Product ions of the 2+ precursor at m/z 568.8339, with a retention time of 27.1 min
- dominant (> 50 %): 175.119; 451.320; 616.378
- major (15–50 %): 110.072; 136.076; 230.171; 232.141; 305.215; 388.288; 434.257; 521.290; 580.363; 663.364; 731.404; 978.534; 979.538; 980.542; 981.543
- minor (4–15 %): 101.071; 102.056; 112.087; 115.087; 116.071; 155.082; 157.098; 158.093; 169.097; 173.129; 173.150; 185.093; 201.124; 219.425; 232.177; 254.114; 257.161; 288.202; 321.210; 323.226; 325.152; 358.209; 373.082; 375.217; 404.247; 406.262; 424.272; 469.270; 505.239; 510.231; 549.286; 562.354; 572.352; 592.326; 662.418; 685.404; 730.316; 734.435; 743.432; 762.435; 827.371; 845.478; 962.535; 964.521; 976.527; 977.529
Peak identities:
- immonium R-NH3, 112.087
- y1-NH3, 158.093
- y1, 175.119
- y2-NH3, 257.161
- intact tag, 305.215
- y3-NH3, 358.209
- b1, 406.262
- b2, 521.290
- b3, 592.326
- y6, 616.378
- b4, 663.364
- y7, 731.404
- a5, 734.435
- b5, 762.435
Likeliest peptide: (tmtpro)-TN(deam)AAVTVR (99%)
PTMs: a TMTpro tag on the N-terminus and deamidation on N2
Calculated monoisotopic mass: 1135.6522 Da
Mass error: +0.9 ppm
Cleavages seen: 6 of 7
Order not shown by the fragments: T6-V7

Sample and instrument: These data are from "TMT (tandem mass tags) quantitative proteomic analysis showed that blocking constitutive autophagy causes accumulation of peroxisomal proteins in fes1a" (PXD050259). Species sampled: Arabidopsis thaliana. Nine-day-old seedlings were lysed in SDT buffer, digested with trypsin by FASP, and 100 µg peptides per sample were TMT-labelled. The pooled peptides were fractionated and analysed by LC-MS/MS on a Q Exactive HF. Sample conditions: material: seedlings; medium: MS solid medium. The proteins underwent trypsin digestion. Instrument used: Q Exactive HF. Fragmentation used: HCD.